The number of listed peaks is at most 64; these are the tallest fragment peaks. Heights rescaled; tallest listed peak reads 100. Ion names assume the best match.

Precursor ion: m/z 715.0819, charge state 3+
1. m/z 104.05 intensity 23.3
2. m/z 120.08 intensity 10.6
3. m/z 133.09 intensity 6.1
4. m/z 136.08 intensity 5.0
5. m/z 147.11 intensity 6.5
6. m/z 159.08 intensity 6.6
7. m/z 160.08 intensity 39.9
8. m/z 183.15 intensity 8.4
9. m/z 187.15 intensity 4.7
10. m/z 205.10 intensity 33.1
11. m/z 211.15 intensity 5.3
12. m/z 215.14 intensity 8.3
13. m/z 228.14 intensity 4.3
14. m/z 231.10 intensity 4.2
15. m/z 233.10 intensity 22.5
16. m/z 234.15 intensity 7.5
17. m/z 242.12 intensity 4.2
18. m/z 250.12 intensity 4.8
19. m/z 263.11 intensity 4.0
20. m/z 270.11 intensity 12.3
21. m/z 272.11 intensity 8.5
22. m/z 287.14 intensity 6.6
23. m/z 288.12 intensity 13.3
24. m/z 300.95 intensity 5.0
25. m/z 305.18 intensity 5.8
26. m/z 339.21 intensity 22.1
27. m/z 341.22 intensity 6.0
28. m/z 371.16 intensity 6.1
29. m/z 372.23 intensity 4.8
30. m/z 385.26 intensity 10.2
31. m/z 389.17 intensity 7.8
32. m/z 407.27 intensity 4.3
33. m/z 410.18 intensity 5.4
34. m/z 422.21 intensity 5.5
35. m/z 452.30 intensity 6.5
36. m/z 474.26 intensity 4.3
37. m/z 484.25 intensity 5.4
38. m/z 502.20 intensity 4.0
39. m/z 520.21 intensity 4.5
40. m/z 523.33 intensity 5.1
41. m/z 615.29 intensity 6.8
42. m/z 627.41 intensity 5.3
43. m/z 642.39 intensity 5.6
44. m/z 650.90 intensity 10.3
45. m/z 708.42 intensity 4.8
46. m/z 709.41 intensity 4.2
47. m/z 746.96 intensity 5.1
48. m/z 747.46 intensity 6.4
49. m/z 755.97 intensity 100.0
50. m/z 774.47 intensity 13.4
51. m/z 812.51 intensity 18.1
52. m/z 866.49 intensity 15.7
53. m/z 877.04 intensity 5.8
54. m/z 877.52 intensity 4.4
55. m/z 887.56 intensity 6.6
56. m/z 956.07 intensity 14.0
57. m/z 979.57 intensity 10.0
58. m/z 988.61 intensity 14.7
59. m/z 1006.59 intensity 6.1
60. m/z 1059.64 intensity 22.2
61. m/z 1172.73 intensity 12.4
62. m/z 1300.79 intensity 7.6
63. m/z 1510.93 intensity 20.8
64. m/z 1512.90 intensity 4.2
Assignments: {"immonium M": 104.05, "immonium F": 120.08, "TG internal": 159.08, "IP-CO internal": 183.15, "TL-CO internal": 187.15, "a2+": 205.10, "IP internal": 211.15, "TL internal": 215.14, "TE internal": 231.10, "b2+": 233.10, "GTE-H2O internal": 270.11, "b3-H2O+": 272.11, "GTE internal": 288.12, "PIQ internal": 339.21, "y3+": 385.26, "TGTE internal": 389.17, "PIQIA internal": 523.33, "b6-H2O+": 615.29, "y5+": 627.41, "y11-NH3++": 642.39, "y11++": 650.90, "parent-NH3+++": 709.41, "y13-H2O++": 746.96, "y13-NH3++": 747.46, "y13++": 755.97, "y6+": 774.47, "y14++": 812.51, "y15++": 877.04, "y7+": 887.56, "y17++": 956.07, "y8+": 988.61, "y18++": 1006.59, "y9+": 1059.64, "y10+": 1172.73, "y11+": 1300.79, "y13+": 1510.93}
First choice: MTGTEIPIQIATLFNKPIR
Confidence: 99%
PTMs: none | Formula: C97H163N25O27S | Mass error: +17.1 ppm | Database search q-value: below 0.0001 | Protein: Threonine synthase (C122C_0619, A0ABM9V187) | Organism: Leuconostoc gasicomitatum | Precursor neutral mass: 2142.224 Da

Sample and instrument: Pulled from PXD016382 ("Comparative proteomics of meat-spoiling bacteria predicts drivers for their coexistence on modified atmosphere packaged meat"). Sample details: material: bacterial cells; medium: meat simulation medium; time: exponential growth phase. Proteins were cut into peptides with trypsin. The instrument in this experiment was Q Exactive HF-X; ions were fragmented by HCD.